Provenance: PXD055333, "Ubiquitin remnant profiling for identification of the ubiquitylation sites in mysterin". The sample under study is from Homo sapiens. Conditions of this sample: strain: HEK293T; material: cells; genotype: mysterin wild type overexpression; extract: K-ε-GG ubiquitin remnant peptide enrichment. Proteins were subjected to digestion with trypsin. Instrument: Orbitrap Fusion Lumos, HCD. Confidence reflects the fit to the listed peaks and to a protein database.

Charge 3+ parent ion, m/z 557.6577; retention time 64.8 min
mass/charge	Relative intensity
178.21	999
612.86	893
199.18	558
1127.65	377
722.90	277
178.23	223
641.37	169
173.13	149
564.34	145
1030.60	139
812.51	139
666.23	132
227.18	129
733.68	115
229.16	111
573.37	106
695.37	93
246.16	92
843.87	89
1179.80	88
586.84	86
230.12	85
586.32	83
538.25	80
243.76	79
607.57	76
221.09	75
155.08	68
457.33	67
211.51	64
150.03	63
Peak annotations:
y2 +AR	246.16
y5 +TLI	573.37
y9	1030.60
y10 +P	1127.65
y10++	564.34
y11++ +P	612.86
y13++ +YG	722.90
b2 +LL	227.18
b6	641.37
a2	199.18
internal GP	155.08
internal YG	221.09
Assignment: LLYGPPGTGK[GG]TLIAR - 0.70; else LLYGPPGTGK[GG]TLLAR - 0.20
Mass alone cannot separate the I and L versions.